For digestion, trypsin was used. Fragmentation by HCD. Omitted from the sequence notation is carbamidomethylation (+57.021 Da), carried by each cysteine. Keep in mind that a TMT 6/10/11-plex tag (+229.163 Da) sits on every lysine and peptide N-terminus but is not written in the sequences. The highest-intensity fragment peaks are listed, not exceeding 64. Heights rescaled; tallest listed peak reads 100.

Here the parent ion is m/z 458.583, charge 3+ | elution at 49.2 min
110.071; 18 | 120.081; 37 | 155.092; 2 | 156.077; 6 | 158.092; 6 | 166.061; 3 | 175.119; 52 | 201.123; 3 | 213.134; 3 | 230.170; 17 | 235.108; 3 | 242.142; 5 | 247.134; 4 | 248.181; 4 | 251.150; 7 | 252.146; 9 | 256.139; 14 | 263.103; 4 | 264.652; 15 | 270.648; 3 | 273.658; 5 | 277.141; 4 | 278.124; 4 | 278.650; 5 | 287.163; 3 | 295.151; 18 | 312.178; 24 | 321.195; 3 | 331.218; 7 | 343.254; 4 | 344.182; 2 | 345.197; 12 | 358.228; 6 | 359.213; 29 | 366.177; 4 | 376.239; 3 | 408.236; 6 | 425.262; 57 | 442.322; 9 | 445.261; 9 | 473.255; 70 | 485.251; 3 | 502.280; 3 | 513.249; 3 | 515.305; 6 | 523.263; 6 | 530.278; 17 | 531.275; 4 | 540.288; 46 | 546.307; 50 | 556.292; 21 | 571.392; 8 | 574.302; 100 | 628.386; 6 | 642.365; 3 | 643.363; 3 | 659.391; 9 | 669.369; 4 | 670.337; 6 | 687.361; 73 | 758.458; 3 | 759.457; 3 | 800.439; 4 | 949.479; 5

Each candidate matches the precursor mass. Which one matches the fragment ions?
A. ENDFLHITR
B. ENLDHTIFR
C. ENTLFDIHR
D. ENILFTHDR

C. Matches (b and y ions) = 3 for A, 3 for B, 13 for C and 3 for D.

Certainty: 99%
What each peak is:
y1 175.12
y2 312.18
y3 425.26
y3(2+) 213.13
y4 540.29
y4(2+) 270.65
y5 687.36
y5(2+) 344.18
y6 800.44
b1 359.21
b2 473.26
b3 574.30
b6 949.48
y1-NH3 158.09
y2-NH3 295.15
y3-NH3 408.24
y4-NH3 523.26
y5-NH3 670.34
b3-H2O 556.29
a1 331.22
a2 445.26
a3 546.31
int FD-CO 235.11
int IH 251.15
int FD 263.10
int DIH 366.18
Imm-H 110.07
Imm-F 120.08
cleaved tag 230.17